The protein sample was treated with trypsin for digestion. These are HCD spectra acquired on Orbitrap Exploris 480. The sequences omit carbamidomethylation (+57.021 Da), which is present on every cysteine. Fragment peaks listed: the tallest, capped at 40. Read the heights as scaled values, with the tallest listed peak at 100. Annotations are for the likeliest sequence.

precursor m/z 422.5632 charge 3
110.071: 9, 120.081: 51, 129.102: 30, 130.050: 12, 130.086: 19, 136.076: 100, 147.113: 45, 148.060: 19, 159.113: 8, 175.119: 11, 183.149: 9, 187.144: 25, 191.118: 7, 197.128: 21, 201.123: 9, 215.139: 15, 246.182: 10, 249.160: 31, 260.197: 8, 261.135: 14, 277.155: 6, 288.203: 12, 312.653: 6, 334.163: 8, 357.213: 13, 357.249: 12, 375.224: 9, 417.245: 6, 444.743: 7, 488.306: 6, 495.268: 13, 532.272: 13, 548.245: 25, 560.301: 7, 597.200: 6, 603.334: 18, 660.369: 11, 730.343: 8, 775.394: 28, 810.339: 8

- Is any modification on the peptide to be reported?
  None.

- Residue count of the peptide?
  Number of residues: 10.

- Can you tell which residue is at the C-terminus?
  Residue: arginine (R).

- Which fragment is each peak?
  175.119 = y1 +R; 288.203 = y2 +L; 417.245 = y3 +E; 532.272 = y4 +D; 660.369 = y5 +K; 775.394 = y6 +D; 444.743 = y7^2+ +L; 495.268 = y8^2+ +T; 277.155 = b2 +YL; 249.160 = a2; 357.213 = LDK internal; 136.076 = imm Y

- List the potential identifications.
  YLTLDKDELR (confidence 99%)

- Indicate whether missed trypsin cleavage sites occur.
  1 skipped, after K6.

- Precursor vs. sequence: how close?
  That is an error of +1.1 ppm, since the calculated m/z is 422.5627.

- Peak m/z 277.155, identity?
  m/z 277.155 represents b2, namely the first 2 residues (YL), charge 1+.